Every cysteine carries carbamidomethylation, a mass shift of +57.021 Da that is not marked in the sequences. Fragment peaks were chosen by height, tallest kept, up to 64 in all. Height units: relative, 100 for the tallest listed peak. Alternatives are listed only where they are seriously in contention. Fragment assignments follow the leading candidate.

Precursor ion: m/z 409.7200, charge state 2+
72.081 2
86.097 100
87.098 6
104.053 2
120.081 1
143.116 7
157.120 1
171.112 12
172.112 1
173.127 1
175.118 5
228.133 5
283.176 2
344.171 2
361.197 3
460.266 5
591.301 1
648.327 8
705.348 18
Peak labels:
175.118: y1 +R
361.197: y2 +W
460.266: y3 +V
591.301: y4 +M
648.327: y5 +G
705.348: y6 +G
171.112: b2 +LG
228.133: b3 +G
344.171: y2-NH3
143.116: a2
72.081: imm(V)
86.097: imm(L/I)
104.053: imm(M)
Best candidate: LGGMVWR, probability 0.99
Monoisotopic mass: 817.4269 Da
Error: -1.7 ppm
Intensity explained: 93%
Cleavages seen: 6 of 6
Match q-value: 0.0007
Protein match: Outer membrane protein A (ompA, P0A911)
Species: Escherichia coli
Residues the ladder does not order: none

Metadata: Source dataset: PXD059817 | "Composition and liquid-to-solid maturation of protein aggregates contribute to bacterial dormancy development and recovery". The analysed material came from Escherichia coli. The study examines how protein aggregation, especially of energy-related proteins, drives ATP depletion and dormancy in Escherichia coli, and how aggregates mature from liquid-like condensates to solid aggregates during the transition from persister to viable-but-nonculturable state. Insoluble protein aggregates were isolated from cultures and analysed by proteomics; only one run is deposited. Recorded for this sample: material: cells; extract: insoluble protein aggregates (detergent-washed pellet). Digested with trypsin. Instrument | Q Exactive HF.